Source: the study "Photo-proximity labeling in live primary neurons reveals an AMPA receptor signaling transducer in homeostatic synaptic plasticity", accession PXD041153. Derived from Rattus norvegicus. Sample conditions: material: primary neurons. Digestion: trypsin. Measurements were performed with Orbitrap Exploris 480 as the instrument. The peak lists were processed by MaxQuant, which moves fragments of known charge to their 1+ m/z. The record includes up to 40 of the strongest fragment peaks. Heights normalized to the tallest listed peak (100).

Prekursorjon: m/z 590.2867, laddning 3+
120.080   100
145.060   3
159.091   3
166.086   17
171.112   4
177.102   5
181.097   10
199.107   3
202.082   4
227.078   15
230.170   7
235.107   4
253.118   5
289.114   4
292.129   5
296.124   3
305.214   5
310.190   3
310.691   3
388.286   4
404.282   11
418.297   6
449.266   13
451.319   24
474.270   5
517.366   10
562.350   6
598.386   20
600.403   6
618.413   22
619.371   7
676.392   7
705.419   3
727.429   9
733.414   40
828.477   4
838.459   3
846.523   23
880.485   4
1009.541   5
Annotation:
y1 +F 166.086
y2 +S 253.118
b2 +[TMTpro]-GS 449.266
b3 +L 562.350
b4 +G 619.371
b5 +G 676.392
b6 +G 733.414
b7 +F 880.485
y2-H2O 235.107
y3-H2O 292.129
a6 705.419
internal SG 145.060
internal LG 171.112
internal SGG 202.082
internal SSGG 289.114
F immonium 120.080
intact tag 305.214
Possible peptides:
1. [TMTpro]-GSLGGGFSSGGFSGGSF [high]
Modifications: a TMTpro tag on the N-terminus
Monoisotopic mass: 1767.8389 Da
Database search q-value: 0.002
Protein match: Keratin, type I cytoskeletal 10 (KRT10, P13645)
Taxon: Homo sapiens
Specificity: one end was not made by the enzyme
Stretches of unproven order: G1-S2, S8-G15